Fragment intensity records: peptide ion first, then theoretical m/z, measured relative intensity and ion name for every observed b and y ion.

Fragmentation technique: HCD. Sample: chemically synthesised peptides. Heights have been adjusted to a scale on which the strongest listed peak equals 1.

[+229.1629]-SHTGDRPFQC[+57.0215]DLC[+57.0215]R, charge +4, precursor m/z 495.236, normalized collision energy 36
175.119; 0.81 (y1),
224.620; 0.02 (y3^2+),
227.634; 0.50 (b2^2+),
278.158; 0.15 (b3^2+),
295.158; 0.04 (b6^3+),
306.669; 0.04 (b4^2+),
317.202; 0.47 (b1),
335.150; 0.39 (y2),
362.149; 0.02 (y5^2+),
364.182; 0.04 (b5^2+),
376.531; 0.06 (b8^3+),
419.218; 0.12 (b9^3+),
448.234; 0.98 (y3),
454.261; 0.65 (b2),
548.239; 0.07 (y8^2+),
563.261; 0.57 (y4),
564.293; 0.32 (b8^2+),
626.290; 0.27 (y9^2+),
628.323; 0.29 (b9^2+),
683.803; 0.11 (y10^2+),
712.314; 1.00 (y11^2+),
723.291; 0.65 (y5),
727.357; 0.07 (b5),
762.838; 0.55 (y12^2+),
765.852; 0.21 (b11^2+),
851.350; 0.11 (y6),
998.418; 0.06 (y7),
1095.471; 0.26 (y8)

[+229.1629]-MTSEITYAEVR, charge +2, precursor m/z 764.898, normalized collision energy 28
175.119; 0.40 (y1),
274.187; 1.00 (y2),
361.211; 0.20 (b1),
1255.608; 0.40 (b9)

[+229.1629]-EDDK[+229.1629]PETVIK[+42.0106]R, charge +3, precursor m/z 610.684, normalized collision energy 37
175.119; 0.46 (y1),
345.224; 0.06 (y2),
359.213; 0.12 (b1),
458.309; 0.05 (y3),
473.766; 0.32 (b4^2+),
474.240; 0.33 (b2),
522.292; 0.02 (b5^2+),
557.377; 0.06 (y4),
586.814; 0.27 (b6^2+),
589.267; 0.70 (b3),
621.393; 1.00 (y8^2+),
637.337; 0.42 (b7^2+),
658.425; 0.18 (y5),
678.906; 0.27 (y9^2+),
686.872; 0.52 (b8^2+),
736.420; 0.11 (y10^2+),
743.414; 0.24 (b9^2+),
787.467; 0.05 (y6),
828.466; 0.21 (b10^2+),
884.520; 0.31 (y7)

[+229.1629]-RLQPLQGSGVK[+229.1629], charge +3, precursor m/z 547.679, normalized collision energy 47
193.639; 0.35 (b1^2+),
250.181; 0.11 (b2^2+),
314.211; 0.48 (b3^2+),
362.737; 0.68 (b4^2+),
376.276; 1.00 (y1),
386.271; 0.31 (b1),
419.279; 0.24 (b5^2+),
475.344; 0.15 (y2),
483.308; 0.20 (b6^2+),
499.355; 0.45 (b2),
511.819; 0.06 (b7^2+),
532.366; 0.29 (y3),
555.335; 0.06 (b8^2+),
583.846; 0.06 (b9^2+),
619.398; 0.20 (y4),
627.414; 0.22 (b3),
676.419; 0.38 (y5),
724.467; 0.04 (b4),
804.478; 0.08 (y6),
837.551; 0.08 (b5),
917.562; 0.02 (y7),
965.609; 0.02 (b6),
1014.615; 0.03 (y8),
1022.631; 0.01 (b7),
1109.663; 0.01 (b8),
1166.684; 0.03 (b9)

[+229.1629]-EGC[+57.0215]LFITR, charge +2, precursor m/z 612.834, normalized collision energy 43
175.119; 1.00 (y1),
276.167; 0.17 (y2),
359.213; 0.20 (b1),
389.251; 0.07 (y3),
416.234; 0.11 (b2),
536.319; 0.07 (y4),
576.265; 0.66 (b3),
649.403; 0.04 (y5),
689.349; 0.49 (b4),
809.434; 0.06 (y6),
836.417; 0.26 (b5),
866.455; 0.16 (y7),
949.501; 0.03 (b6)

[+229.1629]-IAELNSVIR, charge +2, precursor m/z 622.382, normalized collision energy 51
175.119; 0.72 (y1),
288.203; 0.09 (y2),
343.254; 0.41 (b1),
387.271; 0.04 (y3),
414.291; 0.41 (b2),
474.303; 0.07 (y4),
543.334; 1.00 (b3),
588.346; 0.03 (y5),
656.418; 0.33 (b4),
701.430; 0.07 (y6),
770.461; 0.25 (b5),
830.473; 0.01 (y7),
857.493; 0.05 (b6),
901.510; 0.04 (y8)

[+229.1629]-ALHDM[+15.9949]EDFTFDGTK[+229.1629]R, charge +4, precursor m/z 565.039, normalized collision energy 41
175.119; 0.17 (y1),
266.692; 0.03 (y2^2+),
276.179; 0.37 (b3^2+),
301.207; 0.47 (b1),
317.216; 0.01 (y3^2+),
333.692; 0.67 (b4^2+),
345.727; 0.84 (y4^2+),
403.240; 0.04 (y5^2+),
407.210; 0.09 (b5^2+),
414.291; 1.00 (b2),
471.731; 0.04 (b6^2+),
476.774; 0.10 (y6^2+),
527.298; 0.15 (y7^2+),
529.245; 0.14 (b7^2+),
551.350; 0.14 (b3),
600.832; 0.29 (y8^2+),
615.288; 0.01 (y13^3+),
658.346; 0.15 (y9^2+),
666.377; 0.13 (b4),
690.446; 0.06 (y4),
722.867; 0.11 (y10^2+),
805.473; 0.03 (y5),
952.541; 0.04 (y6),
1053.589; 0.03 (y7)

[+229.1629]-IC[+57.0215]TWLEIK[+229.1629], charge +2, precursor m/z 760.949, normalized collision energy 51
343.254; 0.94 (b1),
376.276; 0.56 (y1),
459.287; 0.09 (y5^2+),
489.360; 0.28 (y2),
503.285; 1.00 (b2),
604.333; 0.60 (b3),
618.402; 0.13 (y3),
731.486; 0.06 (y4),
790.412; 0.23 (b4),
903.496; 0.12 (b5)

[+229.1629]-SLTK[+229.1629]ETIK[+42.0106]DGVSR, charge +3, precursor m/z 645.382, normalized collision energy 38
175.119; 0.28 (y1),
262.151; 0.04 (y2),
317.202; 0.13 (b1),
361.219; 0.02 (y3),
418.241; 1.00 (y4),
430.286; 0.06 (b2),
444.800; 0.06 (b4^2+),
509.321; 0.15 (b5^2+),
531.334; 0.04 (b3),
533.268; 0.06 (y5),
559.845; 0.23 (b6^2+),
616.387; 0.19 (b7^2+),
701.440; 0.10 (b8^2+),
703.373; 0.08 (y6),
752.930; 0.05 (y11^2+),
758.953; 0.40 (b9^2+),
787.464; 0.18 (b10^2+),
809.472; 0.05 (y12^2+),
816.457; 0.04 (y7),
836.998; 0.04 (b11^2+),
880.514; 0.10 (b12^2+),
917.505; 0.06 (y8),
1046.548; 0.03 (y9),
1118.682; 0.01 (b6)

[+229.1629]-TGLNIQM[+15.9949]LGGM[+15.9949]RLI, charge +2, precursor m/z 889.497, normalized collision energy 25
331.218; 0.55 (b1),
388.239; 0.15 (b2),
401.287; 0.11 (y3),
501.323; 0.48 (b3),
548.323; 0.08 (y4),
615.366; 0.33 (b4),
662.365; 0.27 (y6),
728.450; 0.46 (b5),
767.408; 0.60 (b12^2+),
823.950; 1.00 (b13^2+),
922.485; 0.11 (y8),
1003.544; 0.15 (b7),
1050.543; 0.17 (y9),
1116.628; 0.17 (b8),
1277.670; 0.13 (y11),
1447.776; 0.11 (y13)